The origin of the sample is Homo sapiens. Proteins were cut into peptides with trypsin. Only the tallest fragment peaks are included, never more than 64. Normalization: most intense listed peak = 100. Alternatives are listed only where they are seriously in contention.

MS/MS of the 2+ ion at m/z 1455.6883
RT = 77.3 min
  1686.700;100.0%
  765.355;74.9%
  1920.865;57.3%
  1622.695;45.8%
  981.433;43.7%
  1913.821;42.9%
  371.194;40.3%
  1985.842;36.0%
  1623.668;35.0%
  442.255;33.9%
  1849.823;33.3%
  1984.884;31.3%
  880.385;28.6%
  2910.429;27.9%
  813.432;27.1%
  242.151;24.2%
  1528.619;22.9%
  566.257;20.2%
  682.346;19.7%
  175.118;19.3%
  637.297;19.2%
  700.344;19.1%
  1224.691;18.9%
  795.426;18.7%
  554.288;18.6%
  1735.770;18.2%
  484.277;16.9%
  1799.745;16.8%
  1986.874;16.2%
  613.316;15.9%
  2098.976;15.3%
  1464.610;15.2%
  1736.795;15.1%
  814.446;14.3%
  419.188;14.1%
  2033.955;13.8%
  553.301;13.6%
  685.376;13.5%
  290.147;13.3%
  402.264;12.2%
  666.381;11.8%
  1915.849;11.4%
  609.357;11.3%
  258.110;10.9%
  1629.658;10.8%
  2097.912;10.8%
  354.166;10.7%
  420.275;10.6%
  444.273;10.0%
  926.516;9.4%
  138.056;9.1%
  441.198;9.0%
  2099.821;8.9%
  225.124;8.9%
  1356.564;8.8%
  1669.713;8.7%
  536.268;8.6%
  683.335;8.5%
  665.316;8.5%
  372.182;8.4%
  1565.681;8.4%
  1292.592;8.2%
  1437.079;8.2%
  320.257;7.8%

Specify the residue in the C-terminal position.
The residue is arginine (R).

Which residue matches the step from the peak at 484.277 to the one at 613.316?
Between the peaks lies a gap of 129.039, matching glutamate (E), for which the residue mass is 129.043.

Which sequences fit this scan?
  LQELESLIANLGTGDEM(ox)VTDQAFEDR (confident, 99%)

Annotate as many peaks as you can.
175.118 y1, 225.124 b2-NH3, 242.151 b2, 258.110 internal-QE, 290.147 y2, 354.166 b3-NH3, 371.194 b3, 419.188 y3, 484.277 b4, 566.257 y4, 613.316 b5, 637.297 y5, 682.346 b6-H2O, 683.335 b6-NH3, 700.344 b6, 765.355 y6, 795.426 b7-H2O, 813.432 b7, 880.385 y7, 926.516 b8, 981.433 y8, 1224.691 b11, 1356.564 y11, 1528.619 y13, 1565.681 y14-CH4SO, 1622.695 y15-CH4SO, 1629.658 y14, 1686.700 y15, 1735.770 y16-CH4SO, 1799.745 y16, 1849.823 y17-CH4SO, 1913.821 y17, 1920.865 y18-CH4SO, 1984.884 y18, 2033.955 y19-CH4SO, 2097.912 y19